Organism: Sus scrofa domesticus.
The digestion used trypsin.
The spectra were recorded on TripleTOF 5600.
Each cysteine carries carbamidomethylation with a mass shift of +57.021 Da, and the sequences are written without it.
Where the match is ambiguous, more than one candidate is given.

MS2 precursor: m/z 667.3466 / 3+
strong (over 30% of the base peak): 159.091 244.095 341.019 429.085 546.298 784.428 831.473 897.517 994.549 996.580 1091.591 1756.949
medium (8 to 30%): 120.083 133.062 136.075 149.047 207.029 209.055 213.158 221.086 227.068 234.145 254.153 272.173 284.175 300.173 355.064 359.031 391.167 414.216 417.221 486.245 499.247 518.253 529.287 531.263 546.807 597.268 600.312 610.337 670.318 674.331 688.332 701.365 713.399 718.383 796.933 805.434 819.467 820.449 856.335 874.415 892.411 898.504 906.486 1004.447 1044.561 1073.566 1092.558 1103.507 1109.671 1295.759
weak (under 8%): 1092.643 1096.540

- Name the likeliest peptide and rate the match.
  DQFQGEWIVLALAGSTHK, almost certain, 99%

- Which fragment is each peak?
    284.18 y2
  600.31 y6
  713.40 y7
  784.43 y8
  897.52 y9
  996.58 y10
  1109.67 y11
  1295.76 y12
  805.43 y15++
  1756.95 y16
  244.10 b2
  391.17 b3
  1004.45 b8
  1103.51 b9
  1092.64 y11-NH3
  796.93 y15-NH3++
  227.07 b2-NH3
  120.08 imm. F
  159.09 imm. W

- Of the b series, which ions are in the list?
  b2, b3, b8 and b9.